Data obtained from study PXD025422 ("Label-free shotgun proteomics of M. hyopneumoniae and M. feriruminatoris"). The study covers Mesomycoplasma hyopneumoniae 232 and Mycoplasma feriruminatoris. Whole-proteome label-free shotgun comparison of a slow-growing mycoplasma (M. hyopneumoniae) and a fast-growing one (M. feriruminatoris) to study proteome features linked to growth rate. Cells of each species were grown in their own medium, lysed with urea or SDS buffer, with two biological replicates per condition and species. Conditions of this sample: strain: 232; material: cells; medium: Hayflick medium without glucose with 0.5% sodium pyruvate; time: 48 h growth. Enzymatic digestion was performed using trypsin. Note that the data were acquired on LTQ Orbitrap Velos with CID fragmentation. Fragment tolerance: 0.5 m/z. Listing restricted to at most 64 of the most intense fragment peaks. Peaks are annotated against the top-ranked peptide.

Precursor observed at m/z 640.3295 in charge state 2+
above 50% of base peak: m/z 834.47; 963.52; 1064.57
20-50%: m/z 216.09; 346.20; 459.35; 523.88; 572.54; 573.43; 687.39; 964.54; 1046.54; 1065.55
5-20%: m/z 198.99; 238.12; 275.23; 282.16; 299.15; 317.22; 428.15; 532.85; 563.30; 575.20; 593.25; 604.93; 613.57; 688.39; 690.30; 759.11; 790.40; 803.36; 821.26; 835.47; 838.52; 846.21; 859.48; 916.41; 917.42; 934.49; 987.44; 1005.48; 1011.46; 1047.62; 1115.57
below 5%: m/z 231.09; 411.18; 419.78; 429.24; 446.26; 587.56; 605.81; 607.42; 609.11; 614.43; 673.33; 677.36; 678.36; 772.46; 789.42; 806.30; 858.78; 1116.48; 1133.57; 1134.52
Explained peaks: 198.99 [b2-NH3] | 216.09 [b2] | 275.23 [y2] | 299.15 [b3-H2O] | 317.22 [b3] | 346.20 [y3] | 428.15 [b4-H2O] | 446.26 [b4] | 459.35 [y4] | 523.88 [y9-H2O^2] | 532.85 [y9^2] | 572.54 [y5] | 575.20 [b5-H2O] | 593.25 [b5] | 687.39 [y6] | 688.39 [y6 isotope] | 690.30 [b6-H2O] | 803.36 [b7-H2O] | 821.26 [b7] | 834.47 [y7] | 835.47 [y7 isotope] | 916.41 [b8-H2O] | 934.49 [b8] | 963.52 [y8] | 964.54 [y8 isotope] | 987.44 [b9-H2O] | 1005.48 [b9] | 1046.54 [y9-H2O] | 1047.62 [y9-H2O isotope] | 1064.57 [y9] | 1065.55 [y9 isotope] | 1115.57 [b10-H2O] | 1133.57 [b10]
Assignment: SQTEFDLLAQK, probability 99%
Mods: none
Formula: C56H90N14O20
Calculated monoisotopic mass: 1278.6456 Da
Backbone bonds with an ion: 9 of 10
Stretches of unproven order: S1-Q2